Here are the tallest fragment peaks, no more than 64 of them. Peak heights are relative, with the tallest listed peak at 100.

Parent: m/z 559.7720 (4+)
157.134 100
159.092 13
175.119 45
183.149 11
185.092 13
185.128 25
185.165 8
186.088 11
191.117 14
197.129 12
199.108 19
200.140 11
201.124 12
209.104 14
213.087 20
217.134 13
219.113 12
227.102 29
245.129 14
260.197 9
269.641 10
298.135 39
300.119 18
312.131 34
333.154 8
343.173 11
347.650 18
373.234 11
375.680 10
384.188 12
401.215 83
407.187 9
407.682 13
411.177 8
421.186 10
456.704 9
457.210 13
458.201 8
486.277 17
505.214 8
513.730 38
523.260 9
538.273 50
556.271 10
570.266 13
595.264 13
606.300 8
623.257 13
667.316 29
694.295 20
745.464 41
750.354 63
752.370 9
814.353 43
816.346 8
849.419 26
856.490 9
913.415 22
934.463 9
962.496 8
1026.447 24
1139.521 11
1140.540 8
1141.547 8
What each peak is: {"a2": 157.134, "imm. W": 159.092, "y1": 175.119, "b2": 185.128, "y4^2": 269.641, "int(PDS)": 300.119, "int(FAN)": 333.154, "y6-CH4SO^2": 375.680, "y3-NH3": 384.188, "y3": 401.215, "y6^2": 407.682, "int(SWH)": 411.177, "y7^2": 457.210, "y4": 538.273, "y10^2": 606.300, "int(PDSWH)": 623.257, "y5": 667.316, "int(PDSWHA)": 694.295, "y6-CH4SO": 750.354, "y6": 814.353, "y7-CH4SO": 849.419, "y7": 913.415, "y9": 1140.540, "y9 iso1": 1141.547}
Candidate peptides:
1) ALPDSWHAFANLVM[Oxidation]EHPER, 99%
Modified residues: oxidation on M14; Formula: C100H146N28O29S; Mass error: +2.6 ppm; Intensity explained: 52%; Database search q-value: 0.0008; Observed mass: 2235.059 Da; Cleavage: one end was not made by the enzyme

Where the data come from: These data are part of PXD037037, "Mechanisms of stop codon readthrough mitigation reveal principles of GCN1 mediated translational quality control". The study covers Caenorhabditis elegans and Homo sapiens. Protease: trypsin. The instrument in this experiment was Q Exactive HF; ions were fragmented by HCD.